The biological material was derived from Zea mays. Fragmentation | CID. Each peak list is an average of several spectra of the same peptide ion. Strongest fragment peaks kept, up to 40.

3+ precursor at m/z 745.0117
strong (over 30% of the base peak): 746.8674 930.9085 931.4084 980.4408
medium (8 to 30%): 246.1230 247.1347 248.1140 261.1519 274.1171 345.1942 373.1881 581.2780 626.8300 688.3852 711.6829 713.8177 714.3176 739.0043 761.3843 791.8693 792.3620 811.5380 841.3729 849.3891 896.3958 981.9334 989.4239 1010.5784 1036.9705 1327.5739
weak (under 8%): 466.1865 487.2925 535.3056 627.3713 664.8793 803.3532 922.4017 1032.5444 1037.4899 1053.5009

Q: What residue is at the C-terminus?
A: Arginine (R).

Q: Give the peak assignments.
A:
  581.2780 y(4)
  841.3729 y(6)
  1327.5739 y(10)
  713.8177 y(11)^2
  791.8693 y(13)^2
  849.3891 y(14)^2
  930.9085 y(15)^2
  980.4408 y(16)^2
  1036.9705 y(17)^2
  274.1171 b(2)
  373.1881 b(3)
  922.4017 y(15)-17^2
  246.1230 a(2)
  345.1942 a(3)
  739.0043 p-18^3
  714.3176 y(11)^2 isotope
  792.3620 y(13)^2 isotope
  931.4084 y(15)^2 isotope

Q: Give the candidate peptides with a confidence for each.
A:
* C[Carbamidomethyl]LVYDGVVHTTFMEGYWR (99%)

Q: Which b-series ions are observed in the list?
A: b2 and b3.